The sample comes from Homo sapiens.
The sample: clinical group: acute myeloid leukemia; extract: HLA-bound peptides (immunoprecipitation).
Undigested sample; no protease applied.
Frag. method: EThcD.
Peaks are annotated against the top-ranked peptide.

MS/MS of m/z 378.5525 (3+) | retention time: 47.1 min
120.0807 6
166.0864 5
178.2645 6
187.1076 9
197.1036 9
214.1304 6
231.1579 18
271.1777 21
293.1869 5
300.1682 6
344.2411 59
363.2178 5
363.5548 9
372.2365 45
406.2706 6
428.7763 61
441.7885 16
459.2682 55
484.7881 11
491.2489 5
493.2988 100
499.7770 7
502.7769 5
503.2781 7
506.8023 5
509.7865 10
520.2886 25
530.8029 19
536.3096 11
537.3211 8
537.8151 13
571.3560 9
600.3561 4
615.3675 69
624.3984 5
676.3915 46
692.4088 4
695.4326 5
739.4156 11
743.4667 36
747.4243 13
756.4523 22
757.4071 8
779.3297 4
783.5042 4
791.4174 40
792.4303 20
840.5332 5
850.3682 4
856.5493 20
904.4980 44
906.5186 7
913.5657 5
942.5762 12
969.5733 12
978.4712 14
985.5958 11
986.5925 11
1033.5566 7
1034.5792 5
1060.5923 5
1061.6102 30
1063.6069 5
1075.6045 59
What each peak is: {"166.0864": "y1", "536.3096": "y4", "692.4088": "y5", "520.2886": "z4", "676.3915": "z5", "791.4174": "z6", "904.4980": "z7", "1060.5923": "z8", "530.8029": "z8²⁺", "214.1304": "b2", "484.7881": "b8²⁺", "231.1579": "c2", "344.2411": "c3", "459.2682": "c4", "615.3675": "c5", "743.4667": "c6", "372.2365": "c6²⁺", "856.5493": "c7", "428.7763": "c7²⁺", "985.5958": "c8", "493.2988": "c8²⁺", "792.4303": "z6+H", "1061.6102": "z8+H", "197.1036": "b2-NH3", "120.0807": "imm(F)", "986.5925": "c8 M+1"}
Assignment: GRLDRKIEF - uncertain; GRIDRKIEF - outside chance
These differ only by I and L, which have the same mass.
Precursor neutral mass: 1132.636 Da